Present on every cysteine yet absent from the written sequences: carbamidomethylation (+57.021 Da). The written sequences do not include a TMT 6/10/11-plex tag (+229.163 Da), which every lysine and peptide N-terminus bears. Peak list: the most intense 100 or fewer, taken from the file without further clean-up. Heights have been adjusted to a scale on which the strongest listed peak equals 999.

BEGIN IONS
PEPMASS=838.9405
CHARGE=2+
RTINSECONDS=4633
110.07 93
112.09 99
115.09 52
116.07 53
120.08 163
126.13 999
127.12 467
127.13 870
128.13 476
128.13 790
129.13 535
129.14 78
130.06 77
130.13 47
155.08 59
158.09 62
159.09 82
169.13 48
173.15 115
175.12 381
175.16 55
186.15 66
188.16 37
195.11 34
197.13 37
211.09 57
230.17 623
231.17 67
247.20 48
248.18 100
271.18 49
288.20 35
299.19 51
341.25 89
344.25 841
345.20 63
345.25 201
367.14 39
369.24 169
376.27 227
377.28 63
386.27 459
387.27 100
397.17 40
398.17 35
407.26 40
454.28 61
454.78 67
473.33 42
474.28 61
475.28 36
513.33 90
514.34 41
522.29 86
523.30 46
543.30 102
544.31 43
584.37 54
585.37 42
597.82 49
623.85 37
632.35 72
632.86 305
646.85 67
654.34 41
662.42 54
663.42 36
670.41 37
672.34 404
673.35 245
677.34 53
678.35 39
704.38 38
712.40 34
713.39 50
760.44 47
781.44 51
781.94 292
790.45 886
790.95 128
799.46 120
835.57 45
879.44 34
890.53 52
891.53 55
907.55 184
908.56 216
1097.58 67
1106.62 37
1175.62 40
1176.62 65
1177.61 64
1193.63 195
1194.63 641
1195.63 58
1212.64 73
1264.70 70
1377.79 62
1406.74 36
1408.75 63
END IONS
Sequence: RPPVLDES[Phospho]WIR - 99%
Modified residues: phosphorylation on S8 | Mass error: +0.9 ppm | Bonds covered: 5 of 10 | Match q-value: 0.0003 | Stretches of unproven order: P2-D6, E7-S8
Marked peaks:
- y1, 175.12
- y2, 288.20
- y3, 474.28
- b1, 386.27
- b6, 907.55
- b6++, 454.28
- y1-NH3, 158.09
- y2-NH3, 271.18
- y4-H3PO4, 543.30
- y5-H3PO4, 672.34
- y10-H3PO4, 1193.63
- b4-NH3, 662.42
- b6-NH3, 890.53
- int PPVL, 407.26
- int PPVLD, 522.29
- Imm-R-NH3, 112.09
- Imm-W, 159.09
- whole tag, 230.17
- reporter, 126.13
- reporter, 127.12
- reporter, 127.13
- reporter, 128.13
- reporter, 128.13
- reporter, 129.13
- reporter, 129.14
- reporter, 130.13
- whole tag isotope, 231.17
- b1 isotope, 387.27
- b6++ isotope, 454.78
- y3 isotope, 475.28
- int PPVLD isotope, 523.30
- y4-H3PO4 isotope, 544.31
- b4-NH3 isotope, 663.42
- y5-H3PO4 isotope, 673.35
- b6-NH3 isotope, 891.53

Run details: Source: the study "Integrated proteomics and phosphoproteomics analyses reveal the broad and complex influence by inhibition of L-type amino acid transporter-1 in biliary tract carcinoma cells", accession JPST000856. The sample was obtained from Homo sapiens. Sample details: strain: HuCCT1; material: biliary tract cancer cells; extract: IMAC phosphopeptide enrichment. The peptides come from proteins digested with trypsin. The mass spectrometer was Q Exactive.